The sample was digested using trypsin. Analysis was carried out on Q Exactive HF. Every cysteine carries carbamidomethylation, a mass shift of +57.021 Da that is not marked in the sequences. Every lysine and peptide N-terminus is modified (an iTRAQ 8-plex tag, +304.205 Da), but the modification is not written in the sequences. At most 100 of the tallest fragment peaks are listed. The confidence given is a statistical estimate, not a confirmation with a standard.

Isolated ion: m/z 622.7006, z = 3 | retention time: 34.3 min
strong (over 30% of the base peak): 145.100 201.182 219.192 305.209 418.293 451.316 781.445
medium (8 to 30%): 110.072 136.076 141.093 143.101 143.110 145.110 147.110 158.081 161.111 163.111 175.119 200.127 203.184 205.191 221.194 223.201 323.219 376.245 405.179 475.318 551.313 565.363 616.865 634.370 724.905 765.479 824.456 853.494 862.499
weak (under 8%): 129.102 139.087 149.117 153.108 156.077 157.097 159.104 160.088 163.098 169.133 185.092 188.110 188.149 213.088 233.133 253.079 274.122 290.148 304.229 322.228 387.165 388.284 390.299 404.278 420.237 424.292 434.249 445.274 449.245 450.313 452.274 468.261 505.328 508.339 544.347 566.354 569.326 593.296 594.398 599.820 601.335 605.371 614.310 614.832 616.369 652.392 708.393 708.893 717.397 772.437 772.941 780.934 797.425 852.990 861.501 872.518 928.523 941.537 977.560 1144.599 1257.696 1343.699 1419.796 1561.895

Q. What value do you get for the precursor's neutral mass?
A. The expression (m/z − 1.00728) × 3 evaluates to 1865.080 Da.

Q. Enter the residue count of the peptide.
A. Residue count: 11.

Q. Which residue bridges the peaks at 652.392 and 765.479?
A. With a residue mass of 113.084, leucine or isoleucine (L/I) matches the gap of 113.087.

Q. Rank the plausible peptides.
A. LSEVRPDLSNK - 99%

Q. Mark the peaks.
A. 451.32 (y1), 565.36 (y2), 652.39 (y3), 765.48 (y4), 977.56 (y6), 616.87 (y8++), 724.91 (y10++), 418.29 (b1), 505.33 (b2), 634.37 (b3), 445.27 (b5++), 551.31 (b7++), 708.39 (b10++), 862.50 (y5-H2O), 872.52 (b5-NH3), 390.30 (a1), 708.89 (b10++ isotope)

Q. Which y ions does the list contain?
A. y1, y2, y3, y4, y6, y8 and y10.

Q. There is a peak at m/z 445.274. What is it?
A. m/z 445.274 is b5++: the first 5 residues (LSEVR), charge 2+.

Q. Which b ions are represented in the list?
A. b1, b2, b3, b5, b7 and b10.